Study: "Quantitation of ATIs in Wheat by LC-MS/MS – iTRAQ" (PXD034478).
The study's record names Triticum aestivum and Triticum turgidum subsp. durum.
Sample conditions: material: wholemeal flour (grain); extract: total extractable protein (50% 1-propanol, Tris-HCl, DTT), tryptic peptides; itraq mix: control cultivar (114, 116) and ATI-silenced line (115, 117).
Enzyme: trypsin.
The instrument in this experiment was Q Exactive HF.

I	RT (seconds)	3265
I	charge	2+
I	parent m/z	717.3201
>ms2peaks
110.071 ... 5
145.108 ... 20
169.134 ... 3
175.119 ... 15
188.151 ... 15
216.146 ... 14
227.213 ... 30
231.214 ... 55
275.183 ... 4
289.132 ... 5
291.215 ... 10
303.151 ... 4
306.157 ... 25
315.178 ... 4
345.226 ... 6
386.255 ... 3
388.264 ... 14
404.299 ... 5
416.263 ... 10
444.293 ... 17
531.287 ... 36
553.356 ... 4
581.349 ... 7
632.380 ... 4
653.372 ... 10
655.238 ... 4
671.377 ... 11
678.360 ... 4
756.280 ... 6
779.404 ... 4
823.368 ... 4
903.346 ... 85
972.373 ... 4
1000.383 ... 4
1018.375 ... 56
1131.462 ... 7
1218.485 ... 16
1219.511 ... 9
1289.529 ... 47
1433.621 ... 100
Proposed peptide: [iTRAQ4plex]-ASLN[Deamidated]FTC[Methylthio]AEMR, probability 0.99
PTMs: an iTRAQ 4-plex tag on the N-terminus, deamidation on N4 and methylthio (MMTS) blocking on C7
Precursor mass error: -1.0 ppm
Matched intensity: 50%
Bond coverage: 8 of 10
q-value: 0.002
Stretches of unproven order: C7-E9
Peaks accounted for:
m/z 145.108: cleaved tag
m/z 175.119: y1+
m/z 188.151: a1+
m/z 216.146: b1+
m/z 275.183: a2+
m/z 289.132: y2-NH3+
m/z 306.157: y2+
m/z 388.264: a3+
m/z 416.263: b3+
m/z 531.287: b4+
m/z 655.238: y5+
m/z 678.360: b5+
m/z 756.280: y6+
m/z 779.404: b6+
m/z 903.346: y7+
m/z 1018.375: y8+
m/z 1131.462: y9+
m/z 1218.485: y10+